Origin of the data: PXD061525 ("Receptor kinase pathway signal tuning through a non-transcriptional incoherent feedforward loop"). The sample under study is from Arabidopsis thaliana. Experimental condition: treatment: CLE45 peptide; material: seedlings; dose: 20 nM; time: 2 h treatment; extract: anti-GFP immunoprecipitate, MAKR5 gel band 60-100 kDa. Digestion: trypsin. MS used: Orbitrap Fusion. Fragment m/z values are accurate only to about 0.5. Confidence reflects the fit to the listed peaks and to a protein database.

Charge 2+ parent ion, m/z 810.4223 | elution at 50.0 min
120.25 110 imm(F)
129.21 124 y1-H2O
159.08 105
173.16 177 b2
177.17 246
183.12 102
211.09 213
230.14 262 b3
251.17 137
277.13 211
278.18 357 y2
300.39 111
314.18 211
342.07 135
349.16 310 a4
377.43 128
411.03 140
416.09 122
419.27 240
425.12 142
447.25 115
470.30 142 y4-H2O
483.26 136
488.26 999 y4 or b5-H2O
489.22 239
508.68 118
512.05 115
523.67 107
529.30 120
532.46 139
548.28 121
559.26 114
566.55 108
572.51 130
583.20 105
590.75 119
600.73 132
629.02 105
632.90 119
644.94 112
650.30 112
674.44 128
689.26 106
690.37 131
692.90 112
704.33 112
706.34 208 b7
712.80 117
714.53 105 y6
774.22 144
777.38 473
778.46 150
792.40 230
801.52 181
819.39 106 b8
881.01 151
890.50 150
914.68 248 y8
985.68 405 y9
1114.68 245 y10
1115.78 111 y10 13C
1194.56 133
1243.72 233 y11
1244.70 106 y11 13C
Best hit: DGGFEEALSLLPIMK
Match probability: 0.99
Calculated mass: 1618.8276 Da; Precursor error: +1.5 ppm; Explained intensity: 38%; Bonds covered: 9 of 14; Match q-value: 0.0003; Residues whose order the peaks leave open: D1-G2, L10-I13, M14-K15